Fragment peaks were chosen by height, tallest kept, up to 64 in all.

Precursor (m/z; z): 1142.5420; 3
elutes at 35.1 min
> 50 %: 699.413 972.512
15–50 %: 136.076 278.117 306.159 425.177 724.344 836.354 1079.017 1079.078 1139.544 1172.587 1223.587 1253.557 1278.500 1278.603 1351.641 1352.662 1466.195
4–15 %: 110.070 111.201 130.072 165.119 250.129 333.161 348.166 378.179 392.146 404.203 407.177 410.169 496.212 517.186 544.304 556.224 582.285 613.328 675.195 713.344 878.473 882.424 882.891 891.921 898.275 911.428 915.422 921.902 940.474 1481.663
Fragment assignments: {"y6": 699.413, "y9": 972.512, "y11": 1172.587, "y16^2": 882.424, "y25^2": 1351.641, "b2": 278.117, "b3": 425.177, "b4": 496.212, "b6": 724.344, "y24-17^2": 1278.603, "b3-18": 407.177, "b7-17": 836.354, "b11-17": 1253.557, "imm(H)": 110.070, "imm(Y)": 136.076}
Interpretation: NYFAEVEQAAFSPAHTVPYMEASADPVLQSR, 0.90
Modifications: none
Calculated mass: 3424.6034 Da
Matched intensity: 50%
Order taken from the database: N1-Y2, E5-V6, E7-H15, T16-M20, E21-A22, S23-D25, P26-R31

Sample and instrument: Conditions of this sample: organism: Schwanniomyces etchellsii; strain: CECT 11406; material: yeast cells. Proteins were subjected to digestion with trypsin. What were the spectra measured on? TripleTOF 6600+.